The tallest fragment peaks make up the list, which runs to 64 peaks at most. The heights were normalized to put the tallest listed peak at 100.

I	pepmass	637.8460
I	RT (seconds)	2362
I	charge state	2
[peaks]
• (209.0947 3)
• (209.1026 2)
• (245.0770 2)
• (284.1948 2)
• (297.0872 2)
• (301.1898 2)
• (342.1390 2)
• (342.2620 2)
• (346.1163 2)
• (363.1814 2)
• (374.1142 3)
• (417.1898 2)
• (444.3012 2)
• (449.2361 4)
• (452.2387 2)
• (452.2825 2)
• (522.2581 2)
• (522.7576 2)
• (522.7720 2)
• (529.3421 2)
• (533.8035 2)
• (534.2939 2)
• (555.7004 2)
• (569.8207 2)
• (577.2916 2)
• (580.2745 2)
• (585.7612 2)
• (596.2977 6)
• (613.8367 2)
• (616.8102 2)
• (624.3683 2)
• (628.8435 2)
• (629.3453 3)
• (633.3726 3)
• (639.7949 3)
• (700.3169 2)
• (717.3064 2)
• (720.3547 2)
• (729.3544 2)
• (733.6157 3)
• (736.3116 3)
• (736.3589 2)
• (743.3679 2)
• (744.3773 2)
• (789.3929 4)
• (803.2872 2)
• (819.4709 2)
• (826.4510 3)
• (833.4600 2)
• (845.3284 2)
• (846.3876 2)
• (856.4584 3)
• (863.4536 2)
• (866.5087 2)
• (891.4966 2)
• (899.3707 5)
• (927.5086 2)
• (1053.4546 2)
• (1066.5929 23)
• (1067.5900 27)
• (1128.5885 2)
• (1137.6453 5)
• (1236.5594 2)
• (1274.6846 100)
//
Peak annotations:
209.1026: b2
363.1814: y7-H2O++
449.2361: y5
533.8035: y10++
596.2977: y6
628.8435: prec-H2O++
629.3453: prec-NH3++
743.3679: y7
826.4510: b7
856.4584: y8
927.5086: b8
1066.5929: y10
1067.5900: y10 isotope
1128.5885: b11
1137.6453: y11
1274.6846: prec
Peptide matches:
  HAPLLFFTSGGK, probability 99%
Mods: none
Monoisotopic mass: 1273.6819 Da
Precursor error: -3.5 ppm
Matched intensity: 65%
Bond coverage: 8 of 11
From protein: DNA gyrase subunit A (gyrA, A0A0H3C8L4)
Organism: Caulobacter vibrioides
Precursor neutral mass: 1273.677 Da
Cleavage: one end was not made by the enzyme

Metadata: This sample is of Caulobacter vibrioides NA1000 origin. Digested with trypsin. These spectra were measured on timsTOF Pro.